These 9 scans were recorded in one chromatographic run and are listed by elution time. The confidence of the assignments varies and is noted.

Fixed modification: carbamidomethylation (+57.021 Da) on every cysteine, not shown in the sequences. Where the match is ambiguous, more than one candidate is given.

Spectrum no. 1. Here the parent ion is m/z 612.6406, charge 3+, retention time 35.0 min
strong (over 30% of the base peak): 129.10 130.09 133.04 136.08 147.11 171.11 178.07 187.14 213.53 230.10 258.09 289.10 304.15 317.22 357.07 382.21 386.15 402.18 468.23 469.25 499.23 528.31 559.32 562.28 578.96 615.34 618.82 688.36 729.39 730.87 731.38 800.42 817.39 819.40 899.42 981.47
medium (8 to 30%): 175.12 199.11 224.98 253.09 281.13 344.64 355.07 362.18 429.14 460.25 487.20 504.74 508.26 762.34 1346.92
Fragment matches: 129.10 y1-H2O; 130.09 y1-NH3; 133.04 immonium C(cam); 147.11 y1; 171.11 a2; 199.11 b2; 317.22 y2; 382.21 internal PNK(+42.01); 386.15 internal PCQ; 402.18 internal CQL; 469.25 y8++; 487.20 b4; 499.23 internal PCQL; 528.31 y4; 562.28 y10++; 578.96 y15+++; 615.34 y5; 618.82 y11++; 729.39 y6; 800.42 y7; 819.40 y14++; 899.42 b8
Best hit: TPCQLLADHANSPNK(+42.01)K (0.99)

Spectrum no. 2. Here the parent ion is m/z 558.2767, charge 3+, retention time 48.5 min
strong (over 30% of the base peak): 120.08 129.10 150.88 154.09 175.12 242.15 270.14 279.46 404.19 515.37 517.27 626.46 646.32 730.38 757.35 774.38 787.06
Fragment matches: 175.12 y1; 242.15 b2; 404.19 y3; 517.27 y4; 646.32 y5; 757.35 y6-NH3; 774.38 y6
Best hit: LQEK(+42.01)EDLQELNDR picked at isotope +1 (0.99)

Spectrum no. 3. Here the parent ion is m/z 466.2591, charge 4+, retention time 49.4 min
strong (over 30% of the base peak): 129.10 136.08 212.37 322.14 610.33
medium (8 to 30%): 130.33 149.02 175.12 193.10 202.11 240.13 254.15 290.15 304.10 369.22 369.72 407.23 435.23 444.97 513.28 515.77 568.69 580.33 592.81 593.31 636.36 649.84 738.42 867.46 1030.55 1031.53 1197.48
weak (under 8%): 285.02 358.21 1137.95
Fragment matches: 136.08 immonium Y; 175.12 y1; 254.15 b3-H2O; 322.14 internal TGY; 369.22 y3; 369.72 y7++; 407.23 a4; 435.23 b4; 513.28 y5; 515.77 y9++; 593.31 y6-NH3; 610.33 y6; 738.42 y7; 867.46 y8; 1030.55 y9
Best hit: ITGYIIK(+42.01)YEKPGSPPR picked at isotope +1 (0.90)

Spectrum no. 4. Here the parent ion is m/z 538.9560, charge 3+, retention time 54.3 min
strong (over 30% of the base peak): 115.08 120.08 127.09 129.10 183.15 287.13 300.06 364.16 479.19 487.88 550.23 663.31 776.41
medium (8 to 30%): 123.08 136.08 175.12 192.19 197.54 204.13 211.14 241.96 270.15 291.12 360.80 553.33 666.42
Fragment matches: 129.10 y1-H2O; 204.13 y2; 364.16 y3; 479.19 y4; 550.23 y5; 553.33 internal PLKDV; 663.31 y6; 666.42 internal PLKDVI
Best hit: DK(+42.01)PLKDVIIADCGK picked at isotope +1 (0.45); alternatively DKPLK(+42.01)DVIIADCGK picked at isotope +1 (0.45)

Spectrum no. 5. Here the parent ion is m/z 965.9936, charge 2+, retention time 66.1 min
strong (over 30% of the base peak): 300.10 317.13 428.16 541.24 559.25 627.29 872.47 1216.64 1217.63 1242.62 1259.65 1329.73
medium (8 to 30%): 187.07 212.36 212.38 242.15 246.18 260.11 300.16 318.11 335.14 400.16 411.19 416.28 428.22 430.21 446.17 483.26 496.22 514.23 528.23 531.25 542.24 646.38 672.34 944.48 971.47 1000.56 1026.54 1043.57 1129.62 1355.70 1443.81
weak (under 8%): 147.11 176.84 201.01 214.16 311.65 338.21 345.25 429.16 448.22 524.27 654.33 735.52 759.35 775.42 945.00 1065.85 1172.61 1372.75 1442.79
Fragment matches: 147.11 y1; 187.07 b2; 214.16 internal QL-CO; 242.15 internal QL; 246.18 y2; 260.11 internal MQ; 300.10 b3-H2O; 300.16 internal EAV; 317.13 internal GMQ; 318.11 b3; 345.25 y3; 416.28 y4; 428.16 b4-H2O; 446.17 b4; 528.23 internal PETEA; 531.25 a5; 541.24 b5-H2O; 542.24 b5-NH3; 559.25 b5; 627.29 internal PETEAV; 646.38 y6; 654.33 b6-H2O; 672.34 b6; 775.42 y7; 872.47 y8; 1026.54 y9-NH3; 1043.57 y9; 1172.61 y10; 1242.62 y11-NH3; 1259.65 y11; 1355.70 y12-NH3; 1372.75 y12
Best hit: EGMQLISEK(+43.01)PETEAVVK (0.90)

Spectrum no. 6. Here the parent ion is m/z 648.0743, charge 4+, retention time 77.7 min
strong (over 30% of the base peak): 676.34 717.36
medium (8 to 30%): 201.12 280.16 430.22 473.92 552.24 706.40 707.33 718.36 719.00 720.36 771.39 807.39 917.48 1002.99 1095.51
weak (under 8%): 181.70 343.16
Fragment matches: 676.34 y6; 707.33 y12++; 720.36 y18+++; 807.39 b7
Best hit: DKGEYTLVVK(+42.01)WGDEHIPGSPYR picked at isotope +1 (0.50); alternatively DK(+42.01)GEYTLVVKWGDEHIPGSPYR picked at isotope +1 (0.10); alternatively none of these (0.40)

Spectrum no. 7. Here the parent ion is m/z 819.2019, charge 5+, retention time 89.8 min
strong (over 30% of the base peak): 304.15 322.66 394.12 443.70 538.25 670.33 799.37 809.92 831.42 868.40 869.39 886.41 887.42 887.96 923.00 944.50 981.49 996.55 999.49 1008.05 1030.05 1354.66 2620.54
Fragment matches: no assignments
Best hit: no confident match

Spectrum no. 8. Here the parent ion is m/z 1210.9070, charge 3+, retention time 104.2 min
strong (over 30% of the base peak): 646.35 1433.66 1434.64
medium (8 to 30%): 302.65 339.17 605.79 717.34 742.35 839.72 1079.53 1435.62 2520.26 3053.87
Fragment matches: 605.79 b10++; 646.35 y5; 717.34 y13++; 742.35 b12++; 1079.53 b9; 1433.66 y13
Best hit: DVMQNHLLQMLCLVAMEK(+42.01)PASTNSDDVRDEK picked at isotope +1 (0.60); alternatively none of these (0.40)

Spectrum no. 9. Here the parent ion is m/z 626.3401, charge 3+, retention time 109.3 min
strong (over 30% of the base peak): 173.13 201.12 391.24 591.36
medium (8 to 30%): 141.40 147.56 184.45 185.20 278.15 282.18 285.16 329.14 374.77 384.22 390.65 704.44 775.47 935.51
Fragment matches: 173.13 a2; 201.12 b2; 278.15 y2; 282.18 b3-H2O; 285.16 internal GVGA; 391.24 y3; 591.36 y5; 704.44 y6; 775.47 y7; 935.51 y8
Best hit: TVVGVGAVGMACAISILMK (0.90)

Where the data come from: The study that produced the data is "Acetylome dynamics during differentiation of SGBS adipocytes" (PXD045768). Taxon: Homo sapiens. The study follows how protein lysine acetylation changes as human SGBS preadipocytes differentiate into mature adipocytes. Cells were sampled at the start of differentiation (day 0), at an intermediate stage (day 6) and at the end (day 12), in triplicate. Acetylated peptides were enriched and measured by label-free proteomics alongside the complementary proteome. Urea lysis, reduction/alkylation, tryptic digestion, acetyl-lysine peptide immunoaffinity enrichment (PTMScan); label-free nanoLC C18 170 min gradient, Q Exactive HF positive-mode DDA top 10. Proteolysis was carried out with trypsin. Data were collected on Q Exactive HF.